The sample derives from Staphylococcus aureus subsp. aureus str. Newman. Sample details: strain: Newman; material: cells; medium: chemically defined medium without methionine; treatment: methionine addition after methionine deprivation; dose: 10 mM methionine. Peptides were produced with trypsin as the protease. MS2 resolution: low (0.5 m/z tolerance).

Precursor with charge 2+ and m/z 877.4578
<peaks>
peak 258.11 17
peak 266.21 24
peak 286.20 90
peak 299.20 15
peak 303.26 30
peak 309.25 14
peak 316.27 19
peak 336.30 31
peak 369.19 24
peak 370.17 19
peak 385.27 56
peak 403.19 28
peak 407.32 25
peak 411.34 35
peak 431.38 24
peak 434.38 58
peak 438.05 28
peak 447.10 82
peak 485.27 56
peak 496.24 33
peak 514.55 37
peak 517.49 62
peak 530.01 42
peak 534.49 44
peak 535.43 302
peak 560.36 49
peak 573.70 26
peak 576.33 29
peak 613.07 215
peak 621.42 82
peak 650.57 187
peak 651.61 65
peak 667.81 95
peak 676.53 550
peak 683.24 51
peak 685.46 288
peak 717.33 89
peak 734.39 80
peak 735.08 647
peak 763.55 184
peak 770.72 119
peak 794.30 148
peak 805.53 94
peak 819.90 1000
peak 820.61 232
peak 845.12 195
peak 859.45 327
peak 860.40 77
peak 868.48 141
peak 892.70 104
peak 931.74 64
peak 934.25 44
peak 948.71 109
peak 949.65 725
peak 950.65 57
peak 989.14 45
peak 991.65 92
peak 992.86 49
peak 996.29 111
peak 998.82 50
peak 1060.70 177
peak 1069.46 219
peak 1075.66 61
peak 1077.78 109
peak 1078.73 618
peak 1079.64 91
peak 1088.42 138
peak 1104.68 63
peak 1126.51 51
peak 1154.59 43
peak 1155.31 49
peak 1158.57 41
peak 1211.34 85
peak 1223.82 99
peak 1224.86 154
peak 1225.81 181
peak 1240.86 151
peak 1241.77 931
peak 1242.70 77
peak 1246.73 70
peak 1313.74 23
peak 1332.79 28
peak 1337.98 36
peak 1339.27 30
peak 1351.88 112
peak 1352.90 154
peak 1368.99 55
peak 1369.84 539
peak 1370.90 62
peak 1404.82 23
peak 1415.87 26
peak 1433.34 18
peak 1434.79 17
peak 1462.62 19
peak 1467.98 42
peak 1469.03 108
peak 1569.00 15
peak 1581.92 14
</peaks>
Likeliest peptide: DGIVQYEGELDTLK[Label:13C(6)15N(2)]R[Label:13C(6)15N(4)] (confidence 99%)
Chemical formula: C63[13C]12H122N14[15N]6O27; Calculated mass: 1752.9013 Da; Backbone bonds with an ion: 12 of 14; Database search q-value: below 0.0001; Protein: Translation initiation factor IF-2 (infB, A6QGG8); Residues: 651-665; Order taken from the database: L13-R15
Annotation: y3+ = 434.38; y4+ = 535.43; y5+ = 650.57; y6+ = 763.55; y7+ = 892.70; y7++ = 447.10; y8+ = 949.65; y9+ = 1078.73; y10+ = 1241.77; y10++ = 621.42; y11+ = 1369.84; y11++ = 685.46; y12+ = 1469.03; y12++ = 735.08; y13+ = 1581.92; y14++ = 819.90; b3+ = 286.20; b4+ = 385.27; b6+ = 676.53; b7+ = 805.53; b9+ = 991.65; b10+ = 1104.68; y2-H2O+ = 303.26; y4-H2O+ = 517.49; y8-H2O+ = 931.74; y9-H2O+ = 1060.70; y10-H2O+ = 1223.82; y11-H2O+ = 1351.88; b13-H2O+ = 1415.87; prec-H2O++ = 868.48; y5+ isotope = 651.61; y8+ isotope = 950.65; y9+ isotope = 1079.64; y10+ isotope = 1242.70; y11+ isotope = 1370.90